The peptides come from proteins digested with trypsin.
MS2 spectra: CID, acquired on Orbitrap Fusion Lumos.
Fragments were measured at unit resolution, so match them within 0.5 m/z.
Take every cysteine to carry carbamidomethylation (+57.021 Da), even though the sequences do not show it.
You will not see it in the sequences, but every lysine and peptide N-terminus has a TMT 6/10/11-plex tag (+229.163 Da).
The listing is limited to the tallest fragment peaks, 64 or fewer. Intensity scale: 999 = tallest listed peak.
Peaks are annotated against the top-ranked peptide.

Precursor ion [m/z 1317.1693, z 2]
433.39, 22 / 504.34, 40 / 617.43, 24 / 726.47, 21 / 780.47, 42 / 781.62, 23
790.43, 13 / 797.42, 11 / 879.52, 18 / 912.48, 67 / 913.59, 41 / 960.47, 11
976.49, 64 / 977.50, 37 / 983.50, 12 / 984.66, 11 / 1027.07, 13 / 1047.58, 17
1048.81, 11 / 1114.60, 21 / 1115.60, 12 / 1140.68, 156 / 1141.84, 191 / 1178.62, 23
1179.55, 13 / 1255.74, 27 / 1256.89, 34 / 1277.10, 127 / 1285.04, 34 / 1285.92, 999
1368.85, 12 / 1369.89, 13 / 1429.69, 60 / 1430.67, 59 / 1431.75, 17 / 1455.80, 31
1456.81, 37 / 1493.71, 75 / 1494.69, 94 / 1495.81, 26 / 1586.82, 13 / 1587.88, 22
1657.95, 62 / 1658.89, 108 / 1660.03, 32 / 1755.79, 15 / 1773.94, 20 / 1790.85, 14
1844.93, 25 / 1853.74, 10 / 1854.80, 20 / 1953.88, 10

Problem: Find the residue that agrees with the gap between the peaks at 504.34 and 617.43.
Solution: The step is 113.09; leucine or isoleucine (L/I) has residue mass 113.08 and matches it.

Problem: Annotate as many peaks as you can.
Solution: 433.39 y2, 504.34 y3, 617.43 y4, 780.47 y5, 781.62 y5 13C, 790.43 b5, 879.52 y6, 976.49 b7, 977.50 b7 13C, 1140.68 y9, 1178.62 b9, 1179.55 b9 13C, 1255.74 y10, 1455.80 y12, 1493.71 b12, 1657.95 y14

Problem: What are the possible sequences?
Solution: IM(ox)NGEADAMSLDGGFVYIAGK, 99%

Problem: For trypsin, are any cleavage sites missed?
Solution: There are none.

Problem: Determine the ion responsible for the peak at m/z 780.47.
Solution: m/z 780.47 is labelled y5, which refers to the last 5 residues (YIAGK), charge 1+.

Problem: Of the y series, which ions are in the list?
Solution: y2, y3, y4, y5, y6, y9, y10, y12 and y14.